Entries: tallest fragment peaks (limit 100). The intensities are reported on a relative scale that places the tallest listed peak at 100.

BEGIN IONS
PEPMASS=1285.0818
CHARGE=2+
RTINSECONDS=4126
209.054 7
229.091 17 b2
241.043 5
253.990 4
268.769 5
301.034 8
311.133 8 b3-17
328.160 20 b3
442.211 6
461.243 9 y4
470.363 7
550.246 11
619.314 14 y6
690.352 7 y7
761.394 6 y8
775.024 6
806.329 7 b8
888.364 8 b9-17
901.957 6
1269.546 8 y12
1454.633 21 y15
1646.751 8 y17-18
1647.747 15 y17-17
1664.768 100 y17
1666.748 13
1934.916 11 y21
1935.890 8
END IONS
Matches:
* NNVC(cam)FGGGVPIGGAC(cam)NSFAAGTATNR [90%]
Chemical formula: C106H165N35O36S2 | Theoretical neutral mass: 2568.1598 Da | Bonds covered: 11 of 25 | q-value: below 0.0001 | From protein: Alginate export domain-containing protein (NITMOv2_4425, A0A0K2GIM6) | Location: 91-116 | Observed mass: 2568.149 Da | Residues whose order the peaks leave open: C4-F5, P10-I11, G12-A14, C15-F18, G21-T22, A23-R26

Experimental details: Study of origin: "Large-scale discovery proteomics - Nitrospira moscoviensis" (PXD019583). Sample species: Nitrospira moscoviensis. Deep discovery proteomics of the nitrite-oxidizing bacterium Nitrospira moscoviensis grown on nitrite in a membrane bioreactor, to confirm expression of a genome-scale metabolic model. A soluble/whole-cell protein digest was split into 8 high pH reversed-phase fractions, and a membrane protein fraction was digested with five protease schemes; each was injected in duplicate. Sample conditions: run type: fraction series; strain: M-1; genome: NZ_CP011801.1; material: cells; medium: NOB mineral salts medium with nitrite; setting: membrane bioreactor, steady state; extract: soluble protein fraction, high pH reversed-phase fractionated; fraction: high pH fraction 8. The sample was digested using trypsin. The experiment used Q Exactive as its mass spectrometer.